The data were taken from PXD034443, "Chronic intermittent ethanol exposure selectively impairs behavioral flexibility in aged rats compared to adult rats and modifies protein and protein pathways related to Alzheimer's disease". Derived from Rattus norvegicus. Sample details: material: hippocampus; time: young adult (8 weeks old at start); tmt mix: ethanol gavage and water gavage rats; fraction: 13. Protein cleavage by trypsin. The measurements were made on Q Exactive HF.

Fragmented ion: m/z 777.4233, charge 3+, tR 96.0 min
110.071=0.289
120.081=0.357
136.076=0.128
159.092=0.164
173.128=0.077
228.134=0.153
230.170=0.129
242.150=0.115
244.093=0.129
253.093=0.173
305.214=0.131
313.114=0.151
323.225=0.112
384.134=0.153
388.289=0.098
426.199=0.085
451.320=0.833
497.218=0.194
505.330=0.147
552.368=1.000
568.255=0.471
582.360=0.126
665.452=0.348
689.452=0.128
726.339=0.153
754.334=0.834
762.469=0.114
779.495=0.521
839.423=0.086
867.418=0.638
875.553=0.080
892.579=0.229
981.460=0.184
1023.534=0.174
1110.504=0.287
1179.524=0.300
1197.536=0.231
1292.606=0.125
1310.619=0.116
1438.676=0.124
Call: HDMLAWINESLQLNLTK(+304.21)
Est. probability: 99%
Other candidates: none
Modified residues: a TMTpro tag on K17 | Calculated monoisotopic mass: 2329.2425 Da | Mass error: +2.4 ppm | Cleavages seen: 15 of 16 | Stretches of unproven order: H1-D2
Annotation:
110.071=0.289 imm(H)
120.081=0.357 ?
136.076=0.128 ?
159.092=0.164 imm(W)
173.128=0.077 ?
228.134=0.153 internal IN
230.170=0.129 ?
242.150=0.115 internal LQ
244.093=0.129 internal NE
253.093=0.173 b2
305.214=0.131 intact tag
313.114=0.151 ?
323.225=0.112 ?
384.134=0.153 b3
388.289=0.098 ?
426.199=0.085 ?
451.320=0.833 y1
497.218=0.194 b4
505.330=0.147 ?
552.368=1.000 y2
568.255=0.471 b5
582.360=0.126 ?
665.452=0.348 y3
689.452=0.128 ?
726.339=0.153 a6
754.334=0.834 b6
762.469=0.114 y4-NH3
779.495=0.521 y4
839.423=0.086 a7
867.418=0.638 b7
875.553=0.080 y5-NH3
892.579=0.229 y5
981.460=0.184 b8
1023.534=0.174 ?
1110.504=0.287 b9
1179.524=0.300 b10-H2O
1197.536=0.231 b10
1292.606=0.125 b11-H2O
1310.619=0.116 b11
1438.676=0.124 b12